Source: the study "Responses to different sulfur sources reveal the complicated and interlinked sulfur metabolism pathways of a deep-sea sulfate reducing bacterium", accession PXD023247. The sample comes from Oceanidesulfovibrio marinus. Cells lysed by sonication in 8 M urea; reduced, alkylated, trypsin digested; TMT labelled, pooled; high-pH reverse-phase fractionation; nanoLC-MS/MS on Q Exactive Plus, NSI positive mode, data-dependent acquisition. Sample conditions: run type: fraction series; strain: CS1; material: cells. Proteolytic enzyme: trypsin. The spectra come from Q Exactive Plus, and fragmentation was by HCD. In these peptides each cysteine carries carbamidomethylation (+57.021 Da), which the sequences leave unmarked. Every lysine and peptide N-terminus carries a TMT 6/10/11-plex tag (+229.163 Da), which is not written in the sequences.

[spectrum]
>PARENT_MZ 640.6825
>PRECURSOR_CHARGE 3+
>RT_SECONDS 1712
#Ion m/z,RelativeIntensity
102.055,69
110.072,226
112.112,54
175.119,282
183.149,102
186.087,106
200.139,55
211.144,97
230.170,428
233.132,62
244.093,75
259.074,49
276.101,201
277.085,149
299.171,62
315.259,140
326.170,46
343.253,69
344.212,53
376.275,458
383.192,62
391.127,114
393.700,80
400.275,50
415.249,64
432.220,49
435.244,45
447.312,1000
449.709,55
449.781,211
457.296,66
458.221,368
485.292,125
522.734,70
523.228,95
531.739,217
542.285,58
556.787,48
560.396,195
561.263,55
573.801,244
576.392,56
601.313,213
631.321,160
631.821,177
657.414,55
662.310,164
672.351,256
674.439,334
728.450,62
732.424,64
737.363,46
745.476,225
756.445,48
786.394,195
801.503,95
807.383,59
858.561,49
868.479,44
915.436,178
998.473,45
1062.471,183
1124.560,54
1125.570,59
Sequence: NAGEANEM(ox)IANIAK
How sure: confident
Other possibilities: n/a
Modified residues: oxidation on M8
Mass error: +3.6 ppm
Bonds covered: 12 of 13
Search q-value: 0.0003
Observed mass: 1919.026 Da
Order taken from the database: G3-E4
Fragment annotation:
376.275  y1
447.312  y2
560.396  y3
674.439  y4
745.476  y5
858.561  y6
344.212  b1
415.249  b2
601.313  b4
672.351  b5
786.394  b6
915.436  b7
1062.471  b8
657.414  y4-NH3
728.450  y5-NH3
998.473  b8-CH4SO
299.171  IAN internal
391.127  NEM(ox) internal
102.055  immonium E
230.170  tag ion